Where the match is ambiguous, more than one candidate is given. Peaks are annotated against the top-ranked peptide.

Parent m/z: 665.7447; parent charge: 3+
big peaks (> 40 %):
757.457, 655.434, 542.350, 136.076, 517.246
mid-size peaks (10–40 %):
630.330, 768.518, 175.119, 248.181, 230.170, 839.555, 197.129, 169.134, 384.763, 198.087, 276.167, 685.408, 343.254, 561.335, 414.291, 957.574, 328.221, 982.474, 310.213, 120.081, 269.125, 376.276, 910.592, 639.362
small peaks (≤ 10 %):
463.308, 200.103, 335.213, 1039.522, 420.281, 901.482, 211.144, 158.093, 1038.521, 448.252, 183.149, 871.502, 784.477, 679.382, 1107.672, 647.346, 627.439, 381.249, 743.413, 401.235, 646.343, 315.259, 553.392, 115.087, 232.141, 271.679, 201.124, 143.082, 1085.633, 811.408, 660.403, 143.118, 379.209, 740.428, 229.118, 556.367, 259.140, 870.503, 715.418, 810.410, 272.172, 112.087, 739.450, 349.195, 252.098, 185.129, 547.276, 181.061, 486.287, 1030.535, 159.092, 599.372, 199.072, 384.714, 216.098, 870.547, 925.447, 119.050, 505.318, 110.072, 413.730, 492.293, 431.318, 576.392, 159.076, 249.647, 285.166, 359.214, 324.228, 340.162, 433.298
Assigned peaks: y1 +R (175.119), y2 +T (276.167), y4 +AT (448.252), y5 +L (561.335), y6 +V (660.403), y7 +P (757.457), y8 +I (870.547), y9 +S (957.574), y10 +Q (1085.633), b1 +[TMT6plex]-L (343.254), b2 +A (414.291), b3 +Q (542.350), b4 +L (655.434), b5 +L (768.518), b6 +A (839.555), b7 +A (910.592), y1-NH3 (158.093), y2-NH3 (259.140), y7-H2O (739.450), y7-NH3 (740.428), b9-H2O (1107.672), a1 (315.259), a4 (627.439), internal-AA-CO (115.087), internal-AA (143.082), internal-PV-CO (169.134), internal-IP-CO (183.149), internal-LA (185.129), internal-PV (197.129), internal-QS-H2O (198.087), internal-AQ (200.103), internal-SI (201.124), internal-IP (211.144), internal-QS (216.098), internal-IPV (310.213), internal-PVLA (381.249), Imm-R-NH3 (112.087), intact tag (230.170)
Proposed peptide: [TMT6plex]-LAQLLAAQSIPVLATTR
Confidence in the match: 99%
Molecular formula: C87[13C]4H160N23[15N]O25
Calculated monoisotopic mass: 1994.2091 Da
Mass error: +1.6 ppm
Cleavages seen: 15 of 16
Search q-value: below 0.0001
From protein: NAD-dependent epimerase/dehydratase domain-containing protein (Synpcc7942_0222, Q31RR5)
Species: Synechococcus elongatus
Neutral mass: 1994.212 Da
Probable co-eluting peptide: [TMT6plex]-AIAAEVLQVPLIVGDTR (3+), giving b4 (556.367), b5 (685.408), b6 (784.477), y8 (870.503)

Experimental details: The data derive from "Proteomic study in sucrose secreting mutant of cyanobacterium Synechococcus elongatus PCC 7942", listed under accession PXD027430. Species sampled: Synechococcus elongatus PCC 7942 = FACHB-805. Recorded for this sample: strain: PCC 7942. enzyme=trypsin. Data acquired on Q Exactive HF.